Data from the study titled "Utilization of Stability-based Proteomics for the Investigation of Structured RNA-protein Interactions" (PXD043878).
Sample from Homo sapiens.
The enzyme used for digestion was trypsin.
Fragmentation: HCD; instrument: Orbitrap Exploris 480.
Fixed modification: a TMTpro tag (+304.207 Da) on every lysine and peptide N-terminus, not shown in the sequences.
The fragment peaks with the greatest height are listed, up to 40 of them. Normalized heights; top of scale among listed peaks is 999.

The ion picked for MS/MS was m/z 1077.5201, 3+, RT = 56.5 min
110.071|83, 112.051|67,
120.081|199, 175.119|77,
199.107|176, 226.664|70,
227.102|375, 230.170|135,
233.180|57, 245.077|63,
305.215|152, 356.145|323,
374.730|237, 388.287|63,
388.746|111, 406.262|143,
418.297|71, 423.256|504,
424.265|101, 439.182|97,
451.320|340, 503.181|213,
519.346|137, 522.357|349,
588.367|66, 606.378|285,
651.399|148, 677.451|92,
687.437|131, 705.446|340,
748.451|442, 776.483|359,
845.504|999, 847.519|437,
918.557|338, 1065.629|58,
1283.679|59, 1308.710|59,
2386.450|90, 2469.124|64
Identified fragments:
F immonium 120.081
int(EP-CO) 199.107
int(EP) 227.102
int(ED) 245.077
cleaved tag 305.215
int(EPE) 356.145
y4^2 374.730
b1 406.262
y5^2 423.256
y1 451.320
int(PEEM[+15.9949]) 503.181
b2 519.346
y2 522.357
b3-H2O 588.367
b3 606.378
y3 651.399
a4 677.451
b4-H2O 687.437
b4 705.446
y4 748.451
b5 776.483
y5 845.504
b6 847.519
b7 918.557
b8 1065.629
y9-CH4SO 1283.679
b10 1308.710
Putative peptide: TLSVAAAFNEDEDSEPEEM[+15.9949]PPEAK - 99%
Formula: C126[13C]14H218N28[15N]4O52S; Matched intensity: 87%; Source protein: PEST proteolytic signal-containing nuclear protein (PCNP, Q8WW12); Measured neutral mass: 3229.538 Da; Residues the ladder does not order: N9-E10, D11-M19